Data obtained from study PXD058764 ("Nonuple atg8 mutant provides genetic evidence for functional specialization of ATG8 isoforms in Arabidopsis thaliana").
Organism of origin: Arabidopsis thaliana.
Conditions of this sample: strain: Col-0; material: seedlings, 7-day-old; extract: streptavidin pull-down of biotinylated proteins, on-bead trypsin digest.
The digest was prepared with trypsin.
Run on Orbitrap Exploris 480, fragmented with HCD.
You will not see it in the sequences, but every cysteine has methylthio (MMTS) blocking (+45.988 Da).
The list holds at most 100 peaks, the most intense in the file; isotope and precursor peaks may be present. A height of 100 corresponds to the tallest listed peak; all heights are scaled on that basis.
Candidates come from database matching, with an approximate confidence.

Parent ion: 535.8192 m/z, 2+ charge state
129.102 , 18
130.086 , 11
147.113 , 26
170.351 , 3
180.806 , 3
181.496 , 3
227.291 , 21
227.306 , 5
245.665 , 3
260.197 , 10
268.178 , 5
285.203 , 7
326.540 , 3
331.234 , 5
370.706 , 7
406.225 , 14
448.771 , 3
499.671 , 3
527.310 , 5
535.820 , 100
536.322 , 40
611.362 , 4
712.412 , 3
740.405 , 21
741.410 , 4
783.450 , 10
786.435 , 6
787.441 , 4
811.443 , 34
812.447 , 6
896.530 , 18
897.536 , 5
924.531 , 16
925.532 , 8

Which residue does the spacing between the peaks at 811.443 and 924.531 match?
Observed difference: 113.088. Matching residue: leucine or isoleucine (L/I). Residue mass: 113.084.

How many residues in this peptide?
Residues: 10.

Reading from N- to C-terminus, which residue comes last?
Lysine (K)

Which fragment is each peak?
{"535.820": "precursor²⁺", "536.322": "precursor²⁺ isotope", "811.443": "b8", "147.113": "y1", "740.405": "b7", "129.102": "y1-H2O", "896.530": "a9", "924.531": "b9", "406.225": "b8²⁺", "130.086": "y1-NH3", "783.450": "a8", "260.197": "y2", "925.532": "b9 isotope", "285.203": "b2", "370.706": "b7²⁺", "786.435": "y8", "812.447": "b8 isotope", "897.536": "a9 isotope", "268.178": "b2-NH3", "331.234": "y3", "527.310": "precursor-NH3²⁺", "611.362": "b6", "787.441": "y8 isotope", "741.410": "b7 isotope", "712.412": "a7"}

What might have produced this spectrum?
  KRPSAAEALK (prob. 99%)

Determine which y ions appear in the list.
y1, y2, y3 and y8.

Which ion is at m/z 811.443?
m/z 811.443: b8, the first 8 residues (KRPSAAEA), charge 1+.

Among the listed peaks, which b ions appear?
b2, b6, b7, b8 and b9.

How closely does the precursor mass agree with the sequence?
The calculated value is m/z 535.8195, and the resulting error is -0.5 ppm.